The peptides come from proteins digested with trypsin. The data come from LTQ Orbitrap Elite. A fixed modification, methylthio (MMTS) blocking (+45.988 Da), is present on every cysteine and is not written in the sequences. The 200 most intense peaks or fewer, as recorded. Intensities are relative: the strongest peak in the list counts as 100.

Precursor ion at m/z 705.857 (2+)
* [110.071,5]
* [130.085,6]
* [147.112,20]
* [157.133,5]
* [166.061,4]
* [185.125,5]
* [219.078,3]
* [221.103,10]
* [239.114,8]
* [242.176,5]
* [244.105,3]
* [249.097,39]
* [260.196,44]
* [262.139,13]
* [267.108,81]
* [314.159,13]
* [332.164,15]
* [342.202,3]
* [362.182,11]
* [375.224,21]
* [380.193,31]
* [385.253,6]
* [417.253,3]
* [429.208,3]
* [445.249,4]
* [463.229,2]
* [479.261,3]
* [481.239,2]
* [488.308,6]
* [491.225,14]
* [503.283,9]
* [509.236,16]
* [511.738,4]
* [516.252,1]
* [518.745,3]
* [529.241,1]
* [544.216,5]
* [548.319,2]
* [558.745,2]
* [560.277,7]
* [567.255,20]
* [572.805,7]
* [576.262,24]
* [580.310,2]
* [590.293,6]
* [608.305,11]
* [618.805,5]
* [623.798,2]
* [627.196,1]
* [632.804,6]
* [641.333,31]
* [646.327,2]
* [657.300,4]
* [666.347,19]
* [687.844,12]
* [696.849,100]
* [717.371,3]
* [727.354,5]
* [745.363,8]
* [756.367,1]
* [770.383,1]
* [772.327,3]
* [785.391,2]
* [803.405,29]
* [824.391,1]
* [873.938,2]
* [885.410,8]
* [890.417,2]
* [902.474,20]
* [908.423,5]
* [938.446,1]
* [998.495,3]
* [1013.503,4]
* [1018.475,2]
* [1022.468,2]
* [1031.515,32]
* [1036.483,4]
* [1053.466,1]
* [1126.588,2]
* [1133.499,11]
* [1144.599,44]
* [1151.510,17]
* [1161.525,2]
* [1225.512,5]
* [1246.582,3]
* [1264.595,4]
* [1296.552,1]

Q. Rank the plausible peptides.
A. EHLEVHYQDLK - almost certain

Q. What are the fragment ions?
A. y1 at 147.112, y2 at 260.196, y3 at 375.224, y4 at 503.283, y5 at 666.347, y6 at 803.405, y7 at 902.474, y8 at 1031.515, y9 at 1144.599, y9^2 at 572.805, y10^2 at 641.333, b2 at 267.108, b3 at 380.193, b4 at 509.236, b5 at 608.305, b6 at 745.363, b7 at 908.423, b8 at 1036.483, b8^2 at 518.745, b9 at 1151.510, b9^2 at 576.262, b10 at 1264.595, b10^2 at 632.804, y1-NH3 at 130.085, y6-H2O at 785.391, y8-H2O at 1013.503, y9-H2O at 1126.588, b2-H2O at 249.097, b3-H2O at 362.182, b4-H2O at 491.225, b5-H2O at 590.293, b6-H2O at 727.354, b7-H2O at 890.417, b8-H2O at 1018.475, b9-H2O at 1133.499, b9-H2O^2 at 567.255, b10-H2O at 1246.582, b10-H2O^2 at 623.798, a2 at 239.114, a4 at 481.239, a5 at 580.310, a6 at 717.371, precursor-H2O^2 at 696.849, LEV internal at 342.202, HLEV internal at 479.261, EVHY internal at 529.241, HYQD internal at 544.216, imm(H) at 110.071

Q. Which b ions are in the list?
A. b2, b3, b4, b5, b6, b7, b8, b9 and b10.

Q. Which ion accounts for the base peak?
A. The peak at m/z 696.849 is precursor-H2O^2: the whole peptide after loss of water.